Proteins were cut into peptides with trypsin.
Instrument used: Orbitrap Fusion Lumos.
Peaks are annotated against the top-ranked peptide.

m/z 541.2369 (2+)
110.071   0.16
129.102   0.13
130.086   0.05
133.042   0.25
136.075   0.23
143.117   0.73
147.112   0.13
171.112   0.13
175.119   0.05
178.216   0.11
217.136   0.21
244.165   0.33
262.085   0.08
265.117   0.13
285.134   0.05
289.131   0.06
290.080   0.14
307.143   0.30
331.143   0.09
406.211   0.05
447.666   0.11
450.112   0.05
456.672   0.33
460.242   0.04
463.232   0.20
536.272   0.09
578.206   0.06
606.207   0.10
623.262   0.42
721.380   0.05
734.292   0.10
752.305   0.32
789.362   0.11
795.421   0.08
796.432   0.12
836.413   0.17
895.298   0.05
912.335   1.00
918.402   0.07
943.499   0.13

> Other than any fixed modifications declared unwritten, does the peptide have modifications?
No, nothing to report.

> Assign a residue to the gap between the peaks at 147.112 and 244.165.
The two peaks differ by 97.053; this matches proline (P), residue mass 97.053.

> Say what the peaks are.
[(244.165, "y(2)"), (136.075, "imm(Y)"), (265.117, "a(2)"), (147.112, "y(1)"), (129.102, "y(1)-H2O"), (789.362, "y(7)"), (918.402, "y(8)"), (130.086, "y(1)-NH3"), (460.242, "y(4)")]

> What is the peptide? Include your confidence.
YEDDVTDPK - secure, 99%
Probable co-eluting peptide: GIC(+57.02)EC(+57.02)GVC(+57.02)K [z=2] - b(2) 171.112, y(2) 307.143, b(3) 331.143, y(3) 406.211, y(4) 463.232, y(5) 623.262, y(6) 752.305, y(7) 912.335